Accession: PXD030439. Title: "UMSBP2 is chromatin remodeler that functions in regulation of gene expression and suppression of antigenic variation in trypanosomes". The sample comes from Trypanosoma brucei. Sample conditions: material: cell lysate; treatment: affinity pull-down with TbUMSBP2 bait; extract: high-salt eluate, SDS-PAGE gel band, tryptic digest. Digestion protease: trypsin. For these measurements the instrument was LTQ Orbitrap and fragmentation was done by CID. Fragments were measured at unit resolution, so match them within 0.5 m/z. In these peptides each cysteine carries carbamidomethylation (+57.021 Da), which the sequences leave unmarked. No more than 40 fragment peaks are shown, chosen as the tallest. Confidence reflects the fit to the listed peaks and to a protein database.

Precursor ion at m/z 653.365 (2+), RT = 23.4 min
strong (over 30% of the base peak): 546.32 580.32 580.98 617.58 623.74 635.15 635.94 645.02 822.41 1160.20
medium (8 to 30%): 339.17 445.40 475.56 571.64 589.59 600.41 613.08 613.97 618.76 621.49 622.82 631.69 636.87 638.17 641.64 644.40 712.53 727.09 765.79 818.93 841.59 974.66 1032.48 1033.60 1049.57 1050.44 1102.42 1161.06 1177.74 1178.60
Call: KQQVFETLQGK
Probability: 99%
Modifications: none
Molecular formula: C58H96N16O18
Explained intensity: 31%
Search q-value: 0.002
Neutral mass: 1304.715 Da
Ion assignments:
| m/z | ion |
|---|---|
| 580.32 | b10++ or y10-H2O++ |
| 546.32 | y5 |
| 822.41 | y7 |
| 1177.74 | y10 |
| 644.40 | prec-H2O++ |
| 589.59 | y10++ |
| 1049.57 | y9 |
| 445.40 | y4 |
| 974.66 | b8 |